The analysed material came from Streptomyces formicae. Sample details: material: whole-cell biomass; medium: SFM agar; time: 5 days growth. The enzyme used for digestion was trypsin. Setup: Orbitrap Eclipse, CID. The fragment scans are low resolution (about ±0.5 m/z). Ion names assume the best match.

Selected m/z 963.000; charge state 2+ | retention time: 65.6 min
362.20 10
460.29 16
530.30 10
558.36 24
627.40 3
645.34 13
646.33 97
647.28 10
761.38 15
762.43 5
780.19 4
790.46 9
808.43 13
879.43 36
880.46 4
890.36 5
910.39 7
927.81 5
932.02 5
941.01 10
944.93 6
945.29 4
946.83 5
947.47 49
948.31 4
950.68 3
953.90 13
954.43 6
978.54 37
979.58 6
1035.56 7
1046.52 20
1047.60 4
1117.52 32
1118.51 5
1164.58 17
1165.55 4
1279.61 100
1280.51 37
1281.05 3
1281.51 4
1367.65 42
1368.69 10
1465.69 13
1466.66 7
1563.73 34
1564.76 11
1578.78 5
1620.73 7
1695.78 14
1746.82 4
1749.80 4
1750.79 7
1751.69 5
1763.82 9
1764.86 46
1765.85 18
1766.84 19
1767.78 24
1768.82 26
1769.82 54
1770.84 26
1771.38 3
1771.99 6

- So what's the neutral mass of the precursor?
  From (m/z − 1.00728) × 2 we get 1923.985 Da.

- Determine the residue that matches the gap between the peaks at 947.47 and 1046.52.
  The gap amounts to 99.05; the matching residue is valine (V) at residue mass 99.07.

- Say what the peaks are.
  460.29 y4; 646.33 y6 +GE; 761.38 y7 +D; 890.36 y8 +E; 947.47 y9 +G; 1046.52 y10 +V; 1117.52 y11 +A; 1367.65 y13 +SY; 1563.73 y15 +PV; 362.20 b1 +(tmtpro)-G; 558.36 b3 +PV; 645.34 b4 +S; 808.43 b5 +Y; 879.43 b6 +A; 978.54 b7 +V; 1035.56 b8 +G; 1164.58 b9 +E; 1279.61 b10 +D; 1465.69 b12 +GE; 1578.78 b13 +L; 1750.79 b15 +TA; 627.40 b4-H2O; 790.46 b5-H2O; 530.30 a3; 950.68 a7; 953.90 precursor-H2O²⁺; 647.28 y6 iso1; 762.43 y7 iso1; 880.46 b6 iso1; 948.31 y9 iso1; 979.58 b7 iso1; 1047.60 y10 iso1; 1118.51 y11 iso1; 1165.55 b9 iso1; 1368.69 y13 iso1; 1564.76 y15 iso1; 1751.69 b15 iso1

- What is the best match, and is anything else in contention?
  1. (tmtpro)-GPVSYAVGEDGELTAR (0.99)